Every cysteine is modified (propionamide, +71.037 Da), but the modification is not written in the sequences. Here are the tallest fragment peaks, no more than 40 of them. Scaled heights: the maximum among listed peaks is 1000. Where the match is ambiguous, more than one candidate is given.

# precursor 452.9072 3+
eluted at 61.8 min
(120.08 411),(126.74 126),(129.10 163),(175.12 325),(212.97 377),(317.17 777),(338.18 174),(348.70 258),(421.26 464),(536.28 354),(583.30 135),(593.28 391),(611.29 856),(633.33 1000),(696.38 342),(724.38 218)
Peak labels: y5 633.33, b5 611.29, y5 2+ 317.17, y3 421.26, imm. F 120.08, b5-H2O 593.28, y4 536.28, y1 175.12, b6 724.38, a5 583.30
Putative IDs:
1. YRGFSIPDVFR [0.99]
Theoretical neutral mass: 1355.6986 Da
Precursor error: +0.8 ppm
Intensity explained: 77%
Observed mass: 1355.700 Da
Residues the ladder does not order: Y1-S5, V9-F10

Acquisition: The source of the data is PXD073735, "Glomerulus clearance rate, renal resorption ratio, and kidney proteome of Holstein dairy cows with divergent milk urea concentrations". Sample: Bos taurus. Experimental condition: strain: German Holstein; material: kidney cortex and medulla; medium: total mixed ration, 15% crude protein. Protease: trypsin. Instrument: Q Exactive HF.